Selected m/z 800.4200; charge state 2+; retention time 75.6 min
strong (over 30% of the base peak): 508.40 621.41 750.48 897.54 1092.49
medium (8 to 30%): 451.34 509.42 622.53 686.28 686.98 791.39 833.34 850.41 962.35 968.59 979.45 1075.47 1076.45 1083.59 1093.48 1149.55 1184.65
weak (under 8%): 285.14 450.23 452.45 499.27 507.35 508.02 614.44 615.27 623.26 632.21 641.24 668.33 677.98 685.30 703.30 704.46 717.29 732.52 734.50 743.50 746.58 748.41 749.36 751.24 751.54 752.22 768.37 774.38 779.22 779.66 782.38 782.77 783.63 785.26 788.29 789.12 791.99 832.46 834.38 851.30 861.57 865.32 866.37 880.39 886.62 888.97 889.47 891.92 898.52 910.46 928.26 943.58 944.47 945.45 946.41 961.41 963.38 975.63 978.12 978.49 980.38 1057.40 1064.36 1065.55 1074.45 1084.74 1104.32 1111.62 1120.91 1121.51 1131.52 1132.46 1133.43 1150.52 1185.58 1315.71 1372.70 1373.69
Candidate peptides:
- NLGMTDAFELGK(tmtpro) (confidence 0.99)
Modifications: a TMTpro tag on K12
Explained intensity: 81%
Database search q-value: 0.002
Protein: Serpin B6 (SERPINB6, P35237)
Protein's organism: Homo sapiens
Order not fixed by the main ion series: N1-L2
Labelled peaks:
* 285.14 = b(3)
* 451.34 = y(1)
* 452.45 = y(1) 13C
* 499.27 = b(5)-H2O
* 508.40 = y(2)
* 509.42 = y(2) 13C
* 615.27 = b(6)-NH3
* 621.41 = y(3)
* 622.53 = y(3) 13C
* 632.21 = b(6)
* 685.30 = b(7)-H2O
* 686.28 = b(7)-NH3
* 686.98 = y(10)^2
* 703.30 = b(7)
* 704.46 = b(7) 13C
* 732.52 = y(4)-H2O
* 750.48 = y(4)
* 791.39 = parent-H2O^2
* 832.46 = b(8)-H2O
* 833.34 = b(8)-NH3
* 834.38 = b(8)-NH3 13C
* 850.41 = b(8)
* 851.30 = b(8) 13C
* 897.54 = y(5)
* 898.52 = y(5) 13C
* 961.41 = b(9)-H2O
* 962.35 = b(9)-NH3
* 963.38 = b(9)-NH3 13C
* 968.59 = y(6)
* 979.45 = b(9)
* 980.38 = b(9) 13C
* 1074.45 = b(10)-H2O
* 1075.47 = b(10)-NH3
* 1076.45 = b(10)-NH3 13C
* 1083.59 = y(7)
* 1084.74 = y(7) 13C
* 1092.49 = b(10)
* 1093.48 = b(10) 13C
* 1131.52 = b(11)-H2O
* 1132.46 = b(11)-NH3
* 1133.43 = b(11)-NH3 13C
* 1149.55 = b(11)
* 1150.52 = b(11) 13C
* 1184.65 = y(8)
* 1185.58 = y(8) 13C
* 1315.71 = y(9)
* 1372.70 = y(10)
* 1373.69 = y(10) 13C

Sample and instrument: The sample analysed here came from Homo sapiens. Recorded for this sample: material: cultured cells; mixed conditions: mesothelioma patient-derived cell lines 7T, 8T, 13T and healthy primary control cells. The digesting enzyme was trypsin. Mass spectrometer Orbitrap Fusion Lumos, fragmentation CID. Low-resolution MS/MS; allow 0.5 m/z on fragment masses.